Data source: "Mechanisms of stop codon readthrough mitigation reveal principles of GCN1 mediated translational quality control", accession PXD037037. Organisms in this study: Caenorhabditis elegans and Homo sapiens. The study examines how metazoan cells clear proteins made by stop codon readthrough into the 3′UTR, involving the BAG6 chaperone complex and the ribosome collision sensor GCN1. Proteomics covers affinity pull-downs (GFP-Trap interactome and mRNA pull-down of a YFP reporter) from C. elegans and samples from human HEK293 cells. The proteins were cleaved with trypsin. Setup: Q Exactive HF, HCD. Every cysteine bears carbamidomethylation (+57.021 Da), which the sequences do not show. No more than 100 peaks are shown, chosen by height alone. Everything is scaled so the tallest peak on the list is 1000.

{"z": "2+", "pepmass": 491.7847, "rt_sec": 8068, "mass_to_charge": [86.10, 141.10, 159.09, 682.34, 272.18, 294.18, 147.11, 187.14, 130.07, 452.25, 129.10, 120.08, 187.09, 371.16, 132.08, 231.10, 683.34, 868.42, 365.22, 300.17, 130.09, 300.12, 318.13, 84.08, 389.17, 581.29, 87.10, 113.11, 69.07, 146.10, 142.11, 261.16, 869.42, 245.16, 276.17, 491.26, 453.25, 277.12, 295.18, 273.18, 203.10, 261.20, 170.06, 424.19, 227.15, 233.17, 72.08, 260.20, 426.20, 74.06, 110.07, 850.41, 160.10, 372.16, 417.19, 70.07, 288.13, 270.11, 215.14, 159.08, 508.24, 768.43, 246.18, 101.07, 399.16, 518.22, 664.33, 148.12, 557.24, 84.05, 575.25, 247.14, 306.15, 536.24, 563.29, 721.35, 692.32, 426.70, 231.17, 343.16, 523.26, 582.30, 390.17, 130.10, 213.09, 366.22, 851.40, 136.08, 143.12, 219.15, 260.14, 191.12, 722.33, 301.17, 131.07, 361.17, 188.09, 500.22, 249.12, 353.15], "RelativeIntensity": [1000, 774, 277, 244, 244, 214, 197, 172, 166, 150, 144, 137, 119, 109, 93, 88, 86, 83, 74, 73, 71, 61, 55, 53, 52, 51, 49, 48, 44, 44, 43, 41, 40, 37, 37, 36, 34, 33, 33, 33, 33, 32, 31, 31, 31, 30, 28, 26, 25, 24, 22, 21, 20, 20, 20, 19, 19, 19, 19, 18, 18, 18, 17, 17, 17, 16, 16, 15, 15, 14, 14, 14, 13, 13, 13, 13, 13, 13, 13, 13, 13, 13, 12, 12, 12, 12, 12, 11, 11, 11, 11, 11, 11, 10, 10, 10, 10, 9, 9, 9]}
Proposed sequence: TLFEFVVK
ID confidence: 0.80
Could also be: nothing close
Fragment matches: 147.11 = y(1); 246.18 = y(2); 768.43 = y(6); 215.14 = b(2); 129.10 = y(1)-H2O; 130.09 = y(1)-NH3; 74.06 = a(1); 187.14 = a(2); 424.19 = int FEF; 523.26 = int FEFV; 72.08 = immonium V; 84.05 = immonium E-H2O; 84.08 = immonium K-NH3; 86.10 = immonium L/I; 120.08 = immonium F; 87.10 = immonium L/I 13C; 130.10 = y(1)-H2O 13C; 148.12 = y(1) 13C